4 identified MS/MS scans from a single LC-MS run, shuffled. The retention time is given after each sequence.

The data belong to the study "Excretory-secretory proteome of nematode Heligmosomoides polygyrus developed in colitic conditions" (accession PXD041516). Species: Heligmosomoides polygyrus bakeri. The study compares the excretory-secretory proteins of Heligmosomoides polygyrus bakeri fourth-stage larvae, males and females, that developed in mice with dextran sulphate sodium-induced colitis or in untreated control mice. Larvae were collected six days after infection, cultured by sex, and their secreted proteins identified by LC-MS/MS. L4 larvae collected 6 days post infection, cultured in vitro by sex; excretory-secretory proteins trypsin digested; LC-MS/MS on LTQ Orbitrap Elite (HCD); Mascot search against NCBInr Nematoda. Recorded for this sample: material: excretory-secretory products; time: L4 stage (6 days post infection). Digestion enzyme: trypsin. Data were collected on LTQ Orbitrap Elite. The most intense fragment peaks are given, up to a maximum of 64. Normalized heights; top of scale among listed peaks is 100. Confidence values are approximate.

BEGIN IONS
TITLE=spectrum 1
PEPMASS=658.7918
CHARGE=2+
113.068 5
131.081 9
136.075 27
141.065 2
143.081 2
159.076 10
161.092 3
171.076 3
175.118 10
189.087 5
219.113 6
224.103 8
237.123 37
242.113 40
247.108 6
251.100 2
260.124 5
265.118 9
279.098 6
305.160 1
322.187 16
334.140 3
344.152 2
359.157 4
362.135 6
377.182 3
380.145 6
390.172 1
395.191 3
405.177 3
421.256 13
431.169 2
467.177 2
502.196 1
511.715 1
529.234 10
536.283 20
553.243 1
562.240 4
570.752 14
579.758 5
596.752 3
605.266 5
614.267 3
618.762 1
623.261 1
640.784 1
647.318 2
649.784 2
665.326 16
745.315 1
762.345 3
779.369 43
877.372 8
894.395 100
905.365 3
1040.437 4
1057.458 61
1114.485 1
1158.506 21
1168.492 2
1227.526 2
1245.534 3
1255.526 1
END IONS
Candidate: ASTYDNEDVFR (confidence 99%)
Peak labels:
* 175.12 = y1
* 322.19 = y2
* 421.26 = y3
* 536.28 = y4
* 665.33 = y5
* 779.37 = y6
* 894.40 = y7
* 1057.46 = y8
* 529.23 = y8²⁺
* 1158.51 = y9
* 579.76 = y9²⁺
* 1245.53 = y10
* 159.08 = b2
* 260.12 = b3
* 305.16 = y2-NH3
* 647.32 = y5-H2O
* 762.35 = y6-NH3
* 877.37 = y7-NH3
* 1040.44 = y8-NH3
* 570.75 = y9-H2O²⁺
* 1227.53 = y10-H2O
* 614.27 = y10-H2O²⁺
* 141.07 = b2-H2O
* 242.11 = b3-H2O
* 405.18 = b4-H2O
* 131.08 = a2
* 649.78 = prec-H2O²⁺
* 161.09 = internal ST-CO
* 171.08 = internal ST-H2O
* 189.09 = internal ST
* 237.12 = internal TY-CO
* 247.11 = internal TY-H2O
* 265.12 = internal TY
* 279.10 = internal YD
* 362.14 = internal TYD-H2O
* 380.15 = internal TYD
* 467.18 = internal STYD
* 136.08 = imm Y
Recorded at 67.2 min

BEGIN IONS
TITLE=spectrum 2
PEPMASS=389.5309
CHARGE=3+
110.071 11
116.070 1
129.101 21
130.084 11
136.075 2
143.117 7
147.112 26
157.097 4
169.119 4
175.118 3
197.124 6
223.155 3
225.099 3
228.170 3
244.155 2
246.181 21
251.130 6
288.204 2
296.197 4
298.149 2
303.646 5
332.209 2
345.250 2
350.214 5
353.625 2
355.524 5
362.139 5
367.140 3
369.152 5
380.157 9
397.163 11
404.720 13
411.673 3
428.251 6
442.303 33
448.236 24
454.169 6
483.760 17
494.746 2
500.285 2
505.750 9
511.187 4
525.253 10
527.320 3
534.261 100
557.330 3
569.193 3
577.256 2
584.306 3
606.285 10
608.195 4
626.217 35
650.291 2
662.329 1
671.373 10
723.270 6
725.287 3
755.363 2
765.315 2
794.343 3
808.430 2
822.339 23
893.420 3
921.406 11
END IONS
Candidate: VGDSHNDPVVK (confidence 99%)
Peak labels:
* 147.11 = y1
* 246.18 = y2
* 345.25 = y3
* 442.30 = y4
* 557.33 = y5
* 671.37 = y6
* 808.43 = y7
* 404.72 = y7²⁺
* 448.24 = y8²⁺
* 505.75 = y9²⁺
* 534.26 = y10²⁺
* 157.10 = b2
* 725.29 = b7
* 822.34 = b8
* 411.67 = b8²⁺
* 921.41 = b9
* 228.17 = y2-H2O
* 525.25 = y10-H2O²⁺
* 129.10 = a2
* 794.34 = a8
* 225.10 = internal SH
* 296.20 = internal PVV
* 454.17 = internal DSHN
* 110.07 = imm H
Recorded at 29.7 min

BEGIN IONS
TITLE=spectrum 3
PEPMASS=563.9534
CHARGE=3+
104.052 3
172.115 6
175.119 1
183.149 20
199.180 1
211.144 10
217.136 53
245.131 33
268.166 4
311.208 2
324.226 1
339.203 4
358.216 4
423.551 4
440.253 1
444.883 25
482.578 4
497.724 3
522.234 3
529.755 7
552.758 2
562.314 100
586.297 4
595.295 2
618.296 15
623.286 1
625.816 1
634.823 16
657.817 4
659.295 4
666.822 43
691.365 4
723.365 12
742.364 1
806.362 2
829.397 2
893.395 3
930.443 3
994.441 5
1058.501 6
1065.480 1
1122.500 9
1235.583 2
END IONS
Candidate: MILPIGATSFHEAM(+15.99)R (confidence 99%)
Peak labels:
* 175.12 = y1
* 522.23 = y4
* 659.30 = y5
* 806.36 = y6
* 893.40 = y7
* 994.44 = y8
* 497.72 = y8²⁺
* 1065.48 = y9
* 1122.50 = y10
* 1235.58 = y11
* 618.30 = y11²⁺
* 666.82 = y12²⁺
* 444.88 = y12³⁺
* 723.37 = y13²⁺
* 482.58 = y13³⁺
* 245.13 = b2
* 358.22 = b3
* 595.30 = y5-CH4SO
* 742.36 = y6-CH4SO
* 829.40 = y7-CH4SO
* 930.44 = y8-CH4SO
* 1058.50 = y10-CH4SO
* 586.30 = y11-CH4SO²⁺
* 634.82 = y12-CH4SO²⁺
* 657.82 = y12-H2O²⁺
* 691.37 = y13-CH4SO²⁺
* 217.14 = a2
* 183.15 = internal LP-CO
* 211.14 = internal LP
* 268.17 = internal PIG
* 324.23 = internal ILP
* 339.20 = internal PIGA
* 440.25 = internal PIGAT
* 104.05 = imm M
Recorded at 99.2 min

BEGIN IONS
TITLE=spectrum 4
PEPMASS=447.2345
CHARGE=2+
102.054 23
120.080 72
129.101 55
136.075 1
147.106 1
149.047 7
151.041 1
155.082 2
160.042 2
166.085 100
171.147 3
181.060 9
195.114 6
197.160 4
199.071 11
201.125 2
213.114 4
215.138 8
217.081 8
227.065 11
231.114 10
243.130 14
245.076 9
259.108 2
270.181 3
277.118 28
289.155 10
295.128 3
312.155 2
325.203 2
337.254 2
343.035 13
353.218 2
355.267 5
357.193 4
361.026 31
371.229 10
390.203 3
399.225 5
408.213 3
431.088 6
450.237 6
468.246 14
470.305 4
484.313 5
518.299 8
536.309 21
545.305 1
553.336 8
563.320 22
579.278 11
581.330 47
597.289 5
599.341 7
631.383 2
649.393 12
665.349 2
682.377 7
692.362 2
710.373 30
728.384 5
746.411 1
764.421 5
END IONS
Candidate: EDLKLEF (confidence 99%)
Peak labels:
* 166.09 = y1
* 295.13 = y2
* 408.21 = y3
* 536.31 = y4
* 649.39 = y5
* 325.20 = y5²⁺
* 764.42 = y6
* 245.08 = b2
* 599.34 = b5
* 728.38 = b6
* 277.12 = y2-H2O
* 390.20 = y3-H2O
* 518.30 = y4-H2O
* 631.38 = y5-H2O
* 746.41 = y6-H2O
* 227.07 = b2-H2O
* 468.25 = b4-H2O
* 581.33 = b5-H2O
* 710.37 = b6-H2O
* 102.05 = a1
* 217.08 = a2
* 353.22 = internal KLE-H2O
* 371.23 = internal KLE
* 484.31 = internal LKLE
* 120.08 = imm F
Recorded at 100.0 min